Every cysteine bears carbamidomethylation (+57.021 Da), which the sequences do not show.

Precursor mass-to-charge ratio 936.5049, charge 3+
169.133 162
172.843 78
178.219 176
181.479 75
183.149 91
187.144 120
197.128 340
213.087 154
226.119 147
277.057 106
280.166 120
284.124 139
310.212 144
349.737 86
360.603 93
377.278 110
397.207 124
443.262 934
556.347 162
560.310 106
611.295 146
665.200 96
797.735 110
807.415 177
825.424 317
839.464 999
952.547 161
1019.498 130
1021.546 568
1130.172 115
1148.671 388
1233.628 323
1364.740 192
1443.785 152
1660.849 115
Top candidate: TLGPVGHYPVPDPISEPVLPGEIPQAK - highly likely
Mods: none
Calculated monoisotopic mass: 2806.4905 Da
Precursor error: +0.8 ppm
Explained intensity: 72%
Bonds covered: 9 of 26
Precursor neutral mass: 2806.493 Da
Marked peaks:
- y(8), 839.464
- y(4), 443.262
- b(10), 1021.546
- y(11), 1148.671
- b(2)-H2O, 197.128
- b(12), 1233.628
- b(8), 825.424
- y(13), 1364.740
- b(8)-H2O, 807.415
- y(5), 556.347
- y(9), 952.547
- PD internal, 213.087
- PQ internal, 226.119
- PVL internal, 310.212
- PGE internal, 284.124
- LPGE internal, 397.207
- a(2), 187.144

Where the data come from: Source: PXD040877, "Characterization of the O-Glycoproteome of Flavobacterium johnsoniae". The sample was taken from Flavobacterium johnsoniae UW101. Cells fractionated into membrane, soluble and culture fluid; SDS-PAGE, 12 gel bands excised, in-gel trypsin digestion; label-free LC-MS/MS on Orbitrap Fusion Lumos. The sample: strain: UW101; extract: SDS-PAGE gel bands, trypsin digest. Proteins were cut into peptides with trypsin. Recorded on Orbitrap Fusion Lumos.